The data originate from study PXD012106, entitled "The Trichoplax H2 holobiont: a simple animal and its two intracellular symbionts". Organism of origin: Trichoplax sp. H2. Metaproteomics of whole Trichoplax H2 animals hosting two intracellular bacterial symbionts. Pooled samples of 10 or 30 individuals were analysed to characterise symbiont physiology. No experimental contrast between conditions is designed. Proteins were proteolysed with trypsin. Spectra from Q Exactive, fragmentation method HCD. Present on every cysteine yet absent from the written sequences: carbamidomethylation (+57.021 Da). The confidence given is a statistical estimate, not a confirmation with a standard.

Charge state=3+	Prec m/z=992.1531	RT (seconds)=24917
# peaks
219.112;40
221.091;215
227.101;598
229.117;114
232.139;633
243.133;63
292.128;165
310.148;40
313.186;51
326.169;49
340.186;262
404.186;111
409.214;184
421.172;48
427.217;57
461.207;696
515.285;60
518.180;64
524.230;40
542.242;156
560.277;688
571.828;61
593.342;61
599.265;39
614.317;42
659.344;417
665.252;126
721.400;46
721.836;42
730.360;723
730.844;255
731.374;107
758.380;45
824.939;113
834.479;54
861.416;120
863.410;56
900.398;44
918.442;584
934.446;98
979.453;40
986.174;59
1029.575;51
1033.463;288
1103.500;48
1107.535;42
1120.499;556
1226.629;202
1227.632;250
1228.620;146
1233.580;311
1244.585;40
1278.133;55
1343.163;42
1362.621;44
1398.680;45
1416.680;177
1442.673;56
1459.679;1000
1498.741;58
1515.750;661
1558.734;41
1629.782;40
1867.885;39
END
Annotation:
- y2 +GR, 232.14
- y4 +GD, 404.19
- y5 +G, 461.21
- y6 +V, 560.28
- y7 +V, 659.34
- y9 +MA, 861.42
- y10 +G, 918.44
- y11 +D, 1033.46
- y12 +S, 1120.50
- y13 +L, 1233.58
- y14 +E, 1362.62
- y15 +P, 1459.68
- y16 +V, 1558.73
- y17 +A, 1629.78
- y19 +HT, 1867.89
- y19²⁺, 934.45
- b2 +GY, 221.09
- b3 +A, 292.13
- b4 +E, 421.17
- b10, 1107.54
- b13 +HTA, 1416.68
- b14 +V, 1515.75
- b14²⁺, 758.38
- y15-NH3²⁺, 721.84
- b5-NH3, 518.18
- b6-NH3, 665.25
- b13-H2O, 1398.68
- internal PE, 227.10
- internal EL, 243.13
- internal HTA, 310.15
- internal IQA, 313.19
- internal VPE, 326.17
- internal PEL, 340.19
- internal HTAV, 409.21
- internal PELS, 427.22
- internal PELSD, 542.24
- internal PELSDG, 599.27
Best hit: GYAENFIQAIHTAVPELSDGMAVVGGDGR
Match probability: 0.99
Close rivals: n/a
Modified residues: none; Elemental formula: C129H200N36O43S; Theoretical neutral mass: 2973.4291 Da; Bonds covered: 18 of 28; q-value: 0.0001; Order taken from the database: G1-Y2, N5-I10, H11-T12, M21-A22, G26-D27, G28-R29